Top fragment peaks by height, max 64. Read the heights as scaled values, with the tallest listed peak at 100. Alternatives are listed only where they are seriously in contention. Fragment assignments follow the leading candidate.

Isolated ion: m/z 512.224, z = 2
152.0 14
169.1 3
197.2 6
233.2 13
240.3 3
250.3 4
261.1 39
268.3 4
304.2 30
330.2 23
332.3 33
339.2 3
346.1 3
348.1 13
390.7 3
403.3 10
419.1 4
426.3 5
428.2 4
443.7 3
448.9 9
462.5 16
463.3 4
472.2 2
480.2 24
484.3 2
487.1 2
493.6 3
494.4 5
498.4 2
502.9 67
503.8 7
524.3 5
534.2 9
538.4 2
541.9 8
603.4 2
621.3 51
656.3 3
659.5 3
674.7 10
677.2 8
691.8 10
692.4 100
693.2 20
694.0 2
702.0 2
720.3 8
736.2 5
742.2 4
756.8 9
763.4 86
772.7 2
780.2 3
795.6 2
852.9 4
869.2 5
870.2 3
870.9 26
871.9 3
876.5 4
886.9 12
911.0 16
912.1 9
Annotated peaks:
419.1 → y3
534.2 → y4
621.3 → y5
692.4 → y6
763.4 → y7
876.5 → y8
261.1 → b2
332.3 → b3
403.3 → b4
720.3 → b7
603.4 → y5-H2O
472.2 → b5-H2O
233.2 → a2
304.2 → y2 or a3
502.9 → prec-H2O(2+)
693.2 → y6 M+1
Putative peptide: M(ox)LAASDDER
Probability: 99%
PTMs: oxidation on M1
Matched intensity: 60%
Backbone bonds with an ion: 7 of 8
Source protein: Carbamoyl phosphate synthase large chain (carB, A0ABY6HHP3)
Organism: Acetobacterium wieringae

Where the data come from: Organisms in this study: Acetobacterium wieringae and Anaerotignum neopropionicum DSM 3847. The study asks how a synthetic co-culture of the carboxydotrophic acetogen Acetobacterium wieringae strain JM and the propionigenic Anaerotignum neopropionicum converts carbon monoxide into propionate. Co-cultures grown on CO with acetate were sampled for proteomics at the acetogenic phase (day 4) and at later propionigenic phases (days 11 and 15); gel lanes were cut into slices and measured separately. Experimental condition: strain: Acetobacterium wieringae strain JM + Anaerotignum neopropionicum DSM 3847; material: cell pellet; treatment: carbon monoxide with 20 mM acetate; medium: basal medium with 1 mM formate, 0.1 g/L yeast extract, 20 mM acetate, CO/N2/CO2 (50:30:20) headspace; time: day 4; extract: SDS lysate, in-gel trypsin digest; fraction: gel slice 1. Digestion of the proteins employed trypsin. The spectra come from LTQ Orbitrap, and fragmentation was by CID. Fragment m/z values are accurate only to about 0.5.